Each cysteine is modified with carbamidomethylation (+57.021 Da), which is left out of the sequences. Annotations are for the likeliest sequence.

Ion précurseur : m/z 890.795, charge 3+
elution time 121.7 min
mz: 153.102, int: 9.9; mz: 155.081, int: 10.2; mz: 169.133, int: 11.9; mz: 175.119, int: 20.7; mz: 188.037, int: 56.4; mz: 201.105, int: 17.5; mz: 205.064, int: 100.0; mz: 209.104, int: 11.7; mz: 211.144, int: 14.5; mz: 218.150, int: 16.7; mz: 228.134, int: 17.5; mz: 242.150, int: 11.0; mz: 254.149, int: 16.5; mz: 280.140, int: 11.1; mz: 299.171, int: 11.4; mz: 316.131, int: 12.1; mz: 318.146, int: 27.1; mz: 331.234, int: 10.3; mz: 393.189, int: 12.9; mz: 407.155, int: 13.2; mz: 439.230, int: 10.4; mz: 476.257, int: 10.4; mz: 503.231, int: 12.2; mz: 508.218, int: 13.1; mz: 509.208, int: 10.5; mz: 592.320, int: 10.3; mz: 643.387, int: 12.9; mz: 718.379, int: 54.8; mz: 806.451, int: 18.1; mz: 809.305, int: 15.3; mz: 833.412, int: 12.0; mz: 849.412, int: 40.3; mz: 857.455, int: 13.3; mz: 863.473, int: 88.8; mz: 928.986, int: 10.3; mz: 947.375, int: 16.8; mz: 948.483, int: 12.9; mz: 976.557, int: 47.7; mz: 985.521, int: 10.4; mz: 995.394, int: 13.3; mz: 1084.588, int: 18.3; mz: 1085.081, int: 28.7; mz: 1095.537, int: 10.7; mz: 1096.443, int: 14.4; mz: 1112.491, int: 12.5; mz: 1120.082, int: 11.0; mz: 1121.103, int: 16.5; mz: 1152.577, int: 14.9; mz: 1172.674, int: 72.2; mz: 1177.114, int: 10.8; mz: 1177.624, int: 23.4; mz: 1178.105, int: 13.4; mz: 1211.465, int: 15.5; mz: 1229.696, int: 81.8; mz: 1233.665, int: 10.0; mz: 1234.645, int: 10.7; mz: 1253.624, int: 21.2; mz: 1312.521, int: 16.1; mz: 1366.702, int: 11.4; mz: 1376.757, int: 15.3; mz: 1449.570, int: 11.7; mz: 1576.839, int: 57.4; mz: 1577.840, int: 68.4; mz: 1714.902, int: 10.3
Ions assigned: 218.150 -> y2; 331.234 -> y3; 718.379 -> y7; 849.412 -> y8; 948.483 -> y9; 1095.537 -> y10; 1152.577 -> y11; 1253.624 -> y12; 1366.702 -> y13; 1576.839 -> y15; 857.455 -> y16++; 1084.588 -> y21++; 1120.082 -> y22++; 1177.114 -> y23++; 1233.665 -> y24++; 205.064 -> b2; 318.146 -> b3; 503.231 -> b5; 254.149 -> b3-CH4SO; 439.230 -> b5-CH4SO; 280.140 -> internal AAH; 299.171 -> internal LNA; 1085.081 -> y21++ isotope; 1177.624 -> y23++ isotope; 1577.840 -> y15 isotope
Candidate: GM(ox)LNAAQIAAHPLLTGFVMGTNDLAK
Chance of being right: 0.99
Bonds covered: 15 of 25
Protein match: Citrate lyase, beta subunit (citE, Q5LXD8)

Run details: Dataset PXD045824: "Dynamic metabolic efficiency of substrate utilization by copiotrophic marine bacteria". Species listed for the study: Alteromonas macleodii and Ruegeria pomeroyi DSS-3. Conditions of this sample: strain: DSS-3; material: cells; medium: acetate. The protein sample was treated with trypsin for digestion. The mass spectrometer was Orbitrap Fusion.